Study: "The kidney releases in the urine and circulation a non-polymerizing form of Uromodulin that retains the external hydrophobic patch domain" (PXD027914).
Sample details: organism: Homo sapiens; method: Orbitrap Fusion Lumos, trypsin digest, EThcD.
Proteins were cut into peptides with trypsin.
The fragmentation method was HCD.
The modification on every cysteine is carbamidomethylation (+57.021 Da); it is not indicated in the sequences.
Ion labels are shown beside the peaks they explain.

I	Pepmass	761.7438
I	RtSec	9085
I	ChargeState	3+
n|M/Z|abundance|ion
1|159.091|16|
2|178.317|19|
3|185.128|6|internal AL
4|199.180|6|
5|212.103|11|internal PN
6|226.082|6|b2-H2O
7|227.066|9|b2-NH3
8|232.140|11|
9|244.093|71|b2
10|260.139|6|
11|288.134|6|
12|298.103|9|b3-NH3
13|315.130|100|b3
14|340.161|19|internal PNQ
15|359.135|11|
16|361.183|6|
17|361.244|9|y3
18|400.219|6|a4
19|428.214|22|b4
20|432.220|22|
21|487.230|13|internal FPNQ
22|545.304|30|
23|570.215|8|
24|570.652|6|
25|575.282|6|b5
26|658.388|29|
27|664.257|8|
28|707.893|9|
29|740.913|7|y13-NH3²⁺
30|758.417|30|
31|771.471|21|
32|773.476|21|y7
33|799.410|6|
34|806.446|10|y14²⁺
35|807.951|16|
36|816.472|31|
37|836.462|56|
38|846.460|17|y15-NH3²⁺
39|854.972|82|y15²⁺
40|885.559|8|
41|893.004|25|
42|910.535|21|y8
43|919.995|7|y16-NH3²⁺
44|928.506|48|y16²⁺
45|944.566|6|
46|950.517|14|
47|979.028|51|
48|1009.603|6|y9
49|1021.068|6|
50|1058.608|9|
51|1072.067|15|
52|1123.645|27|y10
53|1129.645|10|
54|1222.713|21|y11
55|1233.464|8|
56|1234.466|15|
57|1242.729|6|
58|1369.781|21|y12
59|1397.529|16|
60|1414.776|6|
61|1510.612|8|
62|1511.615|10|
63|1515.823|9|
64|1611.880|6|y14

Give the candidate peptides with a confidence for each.
DQALFPNQFVNVHLLADTLK - secure
Probable co-eluting peptide: TGAGDFDPQNDDYLILLAEGR [z=3] - y2 232.14, y3 361.18, y4 432.22, y5 545.30, y6 658.39, b7 664.26, y7 771.47, b12 1233.46